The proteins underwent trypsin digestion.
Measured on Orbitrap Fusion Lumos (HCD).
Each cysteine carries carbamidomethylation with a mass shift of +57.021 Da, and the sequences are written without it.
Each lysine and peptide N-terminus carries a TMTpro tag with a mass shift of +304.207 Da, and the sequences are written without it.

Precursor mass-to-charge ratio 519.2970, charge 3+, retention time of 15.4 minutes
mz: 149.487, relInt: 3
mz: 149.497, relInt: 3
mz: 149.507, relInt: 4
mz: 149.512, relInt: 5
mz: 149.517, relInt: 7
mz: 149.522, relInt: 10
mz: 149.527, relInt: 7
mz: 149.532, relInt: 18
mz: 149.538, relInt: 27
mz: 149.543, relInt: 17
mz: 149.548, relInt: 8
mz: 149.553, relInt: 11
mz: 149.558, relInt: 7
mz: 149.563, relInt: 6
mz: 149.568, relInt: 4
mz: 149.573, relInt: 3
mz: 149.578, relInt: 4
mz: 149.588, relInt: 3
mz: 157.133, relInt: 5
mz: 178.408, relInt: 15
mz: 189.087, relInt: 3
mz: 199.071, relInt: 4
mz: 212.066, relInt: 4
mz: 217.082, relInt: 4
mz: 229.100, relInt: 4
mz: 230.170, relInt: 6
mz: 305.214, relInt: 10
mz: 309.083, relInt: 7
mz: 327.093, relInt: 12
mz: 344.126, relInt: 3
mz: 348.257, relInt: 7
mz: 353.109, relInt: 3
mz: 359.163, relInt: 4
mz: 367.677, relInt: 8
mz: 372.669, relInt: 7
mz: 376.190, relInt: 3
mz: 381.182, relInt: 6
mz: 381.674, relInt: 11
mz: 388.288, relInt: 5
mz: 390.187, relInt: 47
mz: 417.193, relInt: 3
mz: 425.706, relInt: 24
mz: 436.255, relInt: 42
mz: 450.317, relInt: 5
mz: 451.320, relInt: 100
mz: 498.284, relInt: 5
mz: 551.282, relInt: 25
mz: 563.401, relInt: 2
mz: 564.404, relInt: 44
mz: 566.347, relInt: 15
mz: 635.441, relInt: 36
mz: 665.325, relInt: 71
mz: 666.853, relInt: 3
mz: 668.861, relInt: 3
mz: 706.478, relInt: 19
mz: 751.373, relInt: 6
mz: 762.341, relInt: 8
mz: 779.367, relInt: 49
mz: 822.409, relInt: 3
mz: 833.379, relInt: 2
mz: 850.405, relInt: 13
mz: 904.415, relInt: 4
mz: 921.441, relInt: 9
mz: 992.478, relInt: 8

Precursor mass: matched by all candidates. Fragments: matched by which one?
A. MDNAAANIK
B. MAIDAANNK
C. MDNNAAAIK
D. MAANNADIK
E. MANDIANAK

MDNNAAAIK, choice C.

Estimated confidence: 0.99
Annotation: 305.214 [intact tag], 436.255 [b1], 451.320 [y1], 551.282 [b2], 564.404 [y2], 635.441 [y3], 665.325 [b3], 706.478 [y4], 751.373 [a4], 762.341 [b4-NH3], 779.367 [b4], 822.409 [a5], 833.379 [b5-NH3], 850.405 [b5], 904.415 [b6-NH3], 921.441 [b6], 992.478 [b7]